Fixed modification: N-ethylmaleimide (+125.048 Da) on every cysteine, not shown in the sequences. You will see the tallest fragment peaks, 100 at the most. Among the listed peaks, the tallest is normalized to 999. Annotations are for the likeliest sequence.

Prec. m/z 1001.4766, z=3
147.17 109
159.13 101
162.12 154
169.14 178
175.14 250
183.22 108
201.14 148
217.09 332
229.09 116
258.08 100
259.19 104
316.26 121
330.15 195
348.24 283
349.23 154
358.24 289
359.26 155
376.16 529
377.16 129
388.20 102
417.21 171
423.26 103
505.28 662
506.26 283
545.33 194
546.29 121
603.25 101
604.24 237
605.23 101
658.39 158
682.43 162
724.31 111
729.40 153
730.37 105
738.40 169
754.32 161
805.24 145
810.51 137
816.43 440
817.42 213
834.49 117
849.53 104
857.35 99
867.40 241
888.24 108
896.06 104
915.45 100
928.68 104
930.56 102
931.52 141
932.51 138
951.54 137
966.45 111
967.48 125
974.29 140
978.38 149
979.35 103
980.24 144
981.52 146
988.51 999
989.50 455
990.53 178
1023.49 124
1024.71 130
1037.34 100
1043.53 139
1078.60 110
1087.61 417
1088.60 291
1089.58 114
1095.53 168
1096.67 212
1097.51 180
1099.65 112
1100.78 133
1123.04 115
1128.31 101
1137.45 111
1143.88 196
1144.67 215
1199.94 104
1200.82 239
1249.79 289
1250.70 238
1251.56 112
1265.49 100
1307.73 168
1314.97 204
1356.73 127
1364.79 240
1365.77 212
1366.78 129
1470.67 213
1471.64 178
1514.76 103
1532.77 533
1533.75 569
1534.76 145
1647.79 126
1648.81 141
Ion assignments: 175.14: y1+ +R, 417.21: y3+ +LE, 545.33: y4+ +Q, 658.39: y5+ +L, 729.40: y6+ +A, 816.43: y7+ +S, 931.52: y8+ +D, 988.51: y9+ +G, 1087.61: y10+ +V, 1250.70: y11+ +Y, 1307.73: y12+ +G, 1364.79: y13+ +G, 1532.77: y15+ +PA, 1647.79: y16+ +D, 1143.88: y22++, 1249.79: y24++ +VI, 376.16: b2+ +[+42.0106]-FW, 505.28: b3+ +E, 604.24: b4+ +V, 1470.67: b12+, 1137.45: b21++, 162.12: a1+, 348.24: a2+, 159.13: immonium W, 377.16: b2+ M+1, 506.26: b3+ M+1, 605.23: b4+ M+1, 817.42: y7+ M+1, 989.50: y9+ M+1, 1088.60: y10+ M+1, 1251.56: y11+ M+1, 1365.77: y13+ M+1, 1471.64: b12+ M+1, 1533.75: y15+ M+1, 1648.81: y16+ M+1
Proposed sequence: [+42.0106]-FWEVISDEHGIDPAGGYVGDSALQLER
How sure: fairly high
Alternative assignments: none close
Elemental formula: C134H196N34O45
Precursor error: -0.5 ppm
Bonds covered: 18 of 26
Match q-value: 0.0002
Protein match: Tubulin beta-6 chain (TUBB6, Q9BUF5)
Species: Homo sapiens
Precursor neutral mass: 3001.408 Da

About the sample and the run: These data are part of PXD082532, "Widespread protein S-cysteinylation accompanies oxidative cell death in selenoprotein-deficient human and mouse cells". Species in the dataset: Homo sapiens and Mus musculus. Experimental condition: extract: in-gel tryptic digest. Enzymatic digestion was performed using trypsin. Fragmentation: HCD; instrument: Orbitrap Fusion Lumos. Fragment masses are of low resolution, good to about 0.5 m/z.